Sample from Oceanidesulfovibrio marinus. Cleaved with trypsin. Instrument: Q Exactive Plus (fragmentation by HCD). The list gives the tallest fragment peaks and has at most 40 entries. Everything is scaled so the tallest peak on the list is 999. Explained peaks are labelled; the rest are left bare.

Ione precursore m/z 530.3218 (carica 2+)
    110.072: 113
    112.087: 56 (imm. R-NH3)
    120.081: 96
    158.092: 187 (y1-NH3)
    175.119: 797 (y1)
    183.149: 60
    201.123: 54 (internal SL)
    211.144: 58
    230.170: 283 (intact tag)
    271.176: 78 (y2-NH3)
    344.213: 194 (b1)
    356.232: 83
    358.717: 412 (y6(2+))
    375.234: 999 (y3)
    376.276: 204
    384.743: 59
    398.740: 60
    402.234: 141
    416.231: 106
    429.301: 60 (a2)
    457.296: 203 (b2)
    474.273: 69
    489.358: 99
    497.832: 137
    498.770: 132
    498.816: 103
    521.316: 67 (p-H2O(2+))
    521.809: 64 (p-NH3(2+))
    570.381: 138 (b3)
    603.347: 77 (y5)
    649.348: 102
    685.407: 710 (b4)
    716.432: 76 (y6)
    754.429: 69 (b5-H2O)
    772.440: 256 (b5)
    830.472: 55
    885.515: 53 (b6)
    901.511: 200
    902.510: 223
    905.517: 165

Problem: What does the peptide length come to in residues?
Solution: 7 residues in total.

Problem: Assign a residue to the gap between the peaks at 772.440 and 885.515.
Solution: The residue matching the gap of 113.075 is leucine or isoleucine (L/I), residue mass 113.084.

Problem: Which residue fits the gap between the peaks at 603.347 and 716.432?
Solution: The difference is 113.085, which corresponds to leucine or isoleucine (L/I), residue mass 113.084.

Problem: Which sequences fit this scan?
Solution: [+229.1629]-NILDSLR
Estimated probability: 0.99

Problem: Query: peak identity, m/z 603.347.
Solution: m/z 603.347 is due to y5, that is, the last 5 residues (LDSLR), charge 1+.

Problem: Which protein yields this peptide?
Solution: histidine kinase (E8L03_00315, A0ABX6NB41), residues 235 to 241 (not unique: other genes encoding it, 1).

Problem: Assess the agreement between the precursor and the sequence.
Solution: The m/z calculates to 530.3216, so the error is +0.3 ppm.

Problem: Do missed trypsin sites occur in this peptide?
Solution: Zero missed sites.